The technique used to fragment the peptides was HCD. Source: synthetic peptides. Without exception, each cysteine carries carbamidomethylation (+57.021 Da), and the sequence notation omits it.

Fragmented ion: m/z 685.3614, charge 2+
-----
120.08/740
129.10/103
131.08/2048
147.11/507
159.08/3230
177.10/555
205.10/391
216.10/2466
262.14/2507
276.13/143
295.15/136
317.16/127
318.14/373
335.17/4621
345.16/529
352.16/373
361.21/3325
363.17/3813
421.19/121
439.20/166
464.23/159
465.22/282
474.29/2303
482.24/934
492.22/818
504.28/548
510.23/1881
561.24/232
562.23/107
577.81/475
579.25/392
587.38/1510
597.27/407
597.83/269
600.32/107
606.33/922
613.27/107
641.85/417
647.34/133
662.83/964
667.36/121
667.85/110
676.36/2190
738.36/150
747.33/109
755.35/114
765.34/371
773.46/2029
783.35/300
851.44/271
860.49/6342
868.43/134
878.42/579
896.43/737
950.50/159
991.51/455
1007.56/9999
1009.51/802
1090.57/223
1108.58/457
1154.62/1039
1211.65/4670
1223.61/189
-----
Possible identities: {"SAGFFSWLIVDK": "99%"}
Mods: none
Annotated peaks:
-----
120.08/740 [immonium F]
129.10/103 [y(1)-H2O]
131.08/2048 [a(2)]
147.11/507 [y(1)]
159.08/3230 [b(2)]
177.10/555 [GF-CO internal]
205.10/391 [GF internal]
216.10/2466 [b(3)]
262.14/2507 [y(2)]
276.13/143 [AGF internal]
295.15/136 [FF internal]
317.16/127 [?]
318.14/373 [?]
335.17/4621 [a(4)]
345.16/529 [b(4)-H2O]
352.16/373 [GFF internal]
361.21/3325 [y(3)]
363.17/3813 [b(4)]
421.19/121 [FSW internal]
439.20/166 [GFFS internal]
464.23/159 [?]
465.22/282 [?]
474.29/2303 [y(4)]
482.24/934 [a(5)]
492.22/818 [b(5)-H2O]
504.28/548 [y(8) 2+]
510.23/1881 [b(5)]
561.24/232 [?]
562.23/107 [?]
577.81/475 [y(9) 2+]
579.25/392 [b(6)-H2O]
587.38/1510 [y(5)]
597.27/407 [b(6)]
597.83/269 [?]
600.32/107 [?]
606.33/922 [y(10) 2+]
613.27/107 [?]
641.85/417 [y(11) 2+]
647.34/133 [?]
662.83/964 [?]
667.36/121 [?]
667.85/110 [?]
676.36/2190 [prec-H2O 2+]
738.36/150 [?]
747.33/109 [?]
755.35/114 [a(7)]
765.34/371 [b(7)-H2O]
773.46/2029 [y(6)]
783.35/300 [b(7)]
851.44/271 [?]
860.49/6342 [y(7)]
868.43/134 [a(8)]
878.42/579 [b(8)-H2O]
896.43/737 [b(8)]
950.50/159 [?]
991.51/455 [b(9)-H2O]
1007.56/9999 [y(8)]
1009.51/802 [b(9)]
1090.57/223 [b(10)-H2O]
1108.58/457 [b(10)]
1154.62/1039 [y(9)]
1211.65/4670 [y(10)]
1223.61/189 [b(11)]
-----